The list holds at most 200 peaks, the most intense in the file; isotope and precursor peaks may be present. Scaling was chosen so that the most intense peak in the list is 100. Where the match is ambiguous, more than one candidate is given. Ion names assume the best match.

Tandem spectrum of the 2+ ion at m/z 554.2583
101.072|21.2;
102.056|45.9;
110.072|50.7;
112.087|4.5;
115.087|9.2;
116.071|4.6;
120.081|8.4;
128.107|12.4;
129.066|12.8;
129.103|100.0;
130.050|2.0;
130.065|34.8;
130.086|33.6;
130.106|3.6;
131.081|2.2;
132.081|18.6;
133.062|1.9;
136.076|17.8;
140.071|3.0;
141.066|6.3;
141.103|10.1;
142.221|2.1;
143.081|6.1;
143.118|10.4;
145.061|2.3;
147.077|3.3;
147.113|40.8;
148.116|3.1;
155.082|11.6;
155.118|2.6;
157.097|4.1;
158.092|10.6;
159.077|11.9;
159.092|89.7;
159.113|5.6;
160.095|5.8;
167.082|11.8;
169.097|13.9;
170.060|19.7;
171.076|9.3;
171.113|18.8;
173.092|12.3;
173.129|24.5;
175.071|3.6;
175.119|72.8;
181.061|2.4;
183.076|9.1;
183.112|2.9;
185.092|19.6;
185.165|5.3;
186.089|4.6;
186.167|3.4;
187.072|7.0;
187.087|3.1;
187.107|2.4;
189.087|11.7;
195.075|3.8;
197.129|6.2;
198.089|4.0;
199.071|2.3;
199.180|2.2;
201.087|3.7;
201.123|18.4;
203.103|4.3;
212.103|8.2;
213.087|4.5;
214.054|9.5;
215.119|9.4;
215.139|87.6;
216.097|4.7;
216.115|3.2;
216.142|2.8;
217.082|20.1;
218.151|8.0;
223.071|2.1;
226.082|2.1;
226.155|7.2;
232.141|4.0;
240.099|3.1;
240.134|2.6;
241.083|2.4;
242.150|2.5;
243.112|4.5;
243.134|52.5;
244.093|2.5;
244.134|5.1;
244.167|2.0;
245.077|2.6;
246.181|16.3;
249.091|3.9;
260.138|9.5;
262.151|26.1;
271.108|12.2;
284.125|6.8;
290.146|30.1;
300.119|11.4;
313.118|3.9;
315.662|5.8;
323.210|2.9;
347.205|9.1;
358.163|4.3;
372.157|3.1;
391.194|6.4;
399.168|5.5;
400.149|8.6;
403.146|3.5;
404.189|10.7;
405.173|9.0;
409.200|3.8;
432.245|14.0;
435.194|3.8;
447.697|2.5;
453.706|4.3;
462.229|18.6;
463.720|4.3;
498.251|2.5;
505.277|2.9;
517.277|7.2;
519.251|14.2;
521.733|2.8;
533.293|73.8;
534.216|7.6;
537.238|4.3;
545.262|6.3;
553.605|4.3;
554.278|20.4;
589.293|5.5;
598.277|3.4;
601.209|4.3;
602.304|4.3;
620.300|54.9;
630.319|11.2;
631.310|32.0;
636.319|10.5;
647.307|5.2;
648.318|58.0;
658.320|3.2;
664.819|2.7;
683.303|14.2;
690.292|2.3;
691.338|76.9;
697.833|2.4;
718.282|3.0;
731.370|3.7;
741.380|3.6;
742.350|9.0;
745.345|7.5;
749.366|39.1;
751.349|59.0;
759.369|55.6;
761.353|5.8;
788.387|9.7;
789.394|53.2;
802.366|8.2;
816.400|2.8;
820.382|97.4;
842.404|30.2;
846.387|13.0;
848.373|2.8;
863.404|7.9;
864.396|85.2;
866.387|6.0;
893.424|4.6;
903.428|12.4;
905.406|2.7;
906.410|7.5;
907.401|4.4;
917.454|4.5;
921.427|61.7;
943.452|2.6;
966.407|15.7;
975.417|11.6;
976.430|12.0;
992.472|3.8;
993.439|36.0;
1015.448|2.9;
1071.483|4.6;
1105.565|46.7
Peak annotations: 175.12 y1+ +R; 262.15 y2+ +S; 391.19 y3+ +E; 519.25 y4+ +Q; 620.30 y5+ +T; 691.34 y6+ +A; 820.38 y7+ +E; 921.43 y8+ +T; 158.09 y1-NH3+; 802.37 y7-H2O+; 399.17 b3-H2O+; 260.14 a2+; 101.07 imm(Q); 102.06 imm(E); 112.09 imm(R-NH3); 159.09 imm(W); 160.10 imm(W) isotope
Ranked matches:
* WTEATQESR (99%)
PTMs: none
Elemental formula: C46H70N14O18
Monoisotopic mass: 1106.4993 Da
Precursor error: +2.5 ppm
Share of listed intensity explained: 24%
Cleavages seen: 8 of 8
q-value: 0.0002
Observed mass: 1106.502 Da
Order not fixed by the main ion series: none

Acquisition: The sample was obtained from Trypanosoma brucei. The sample: material: cells; time: bloodstream form. For digestion, trypsin was used. Source instrument: Q Exactive. Note that fragments of known charge are reported as if singly charged.